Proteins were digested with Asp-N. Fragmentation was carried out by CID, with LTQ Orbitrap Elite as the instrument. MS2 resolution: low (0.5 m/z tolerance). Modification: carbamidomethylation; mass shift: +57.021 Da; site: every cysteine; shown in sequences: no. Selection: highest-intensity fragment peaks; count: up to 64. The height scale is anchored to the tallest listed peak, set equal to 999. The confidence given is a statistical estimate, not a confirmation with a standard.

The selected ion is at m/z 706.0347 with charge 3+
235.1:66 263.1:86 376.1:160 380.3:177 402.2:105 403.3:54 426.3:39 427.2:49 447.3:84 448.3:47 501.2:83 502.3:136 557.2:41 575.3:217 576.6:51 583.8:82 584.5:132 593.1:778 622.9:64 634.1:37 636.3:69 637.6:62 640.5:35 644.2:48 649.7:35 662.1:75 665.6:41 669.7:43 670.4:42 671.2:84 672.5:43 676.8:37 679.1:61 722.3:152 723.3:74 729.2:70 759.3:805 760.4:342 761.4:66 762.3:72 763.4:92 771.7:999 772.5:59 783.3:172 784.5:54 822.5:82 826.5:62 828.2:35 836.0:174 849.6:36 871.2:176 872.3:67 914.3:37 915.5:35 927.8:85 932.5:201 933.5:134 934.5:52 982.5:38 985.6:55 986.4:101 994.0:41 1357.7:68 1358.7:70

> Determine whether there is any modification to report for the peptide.
No.

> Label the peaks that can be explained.
y6 at 759.3, y6^2+ at 380.3, y8 +NL at 986.4, y10^2+ +PT at 593.1, y15^2+ at 871.2, y16^2+ +L at 927.8, b2 +DF at 263.1, b3 +L at 376.1, b4 +A at 447.3, b6 +QF at 722.3, b8 +PI at 932.5, b11^2+ +PTN at 622.9, b12 +L at 1357.7, b17^2+ at 985.6, y10-18^2+ at 583.8, b12-18^2+ at 670.4, a2 at 235.1, y4 or b5 at 575.3, y13^2+ or b14^2+ at 771.7, b6 isotope at 723.3, y6 isotope at 760.4, b8 isotope at 933.5, b12 isotope at 1358.7

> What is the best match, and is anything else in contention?
DFLAQFPIPTNLPSNKWQ
Est. probability: 99%

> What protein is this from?
Protein sds23/moc1 (sds23, Q09826), residues 26 to 43.

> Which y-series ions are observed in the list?
y6, y8, y10, y15 and y16.

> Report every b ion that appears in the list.
b2, b3, b4, b6, b8, b11, b12 and b17.

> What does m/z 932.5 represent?
m/z 932.5 is identified as b8, representing the first 8 residues (DFLAQFPI), charge 1+.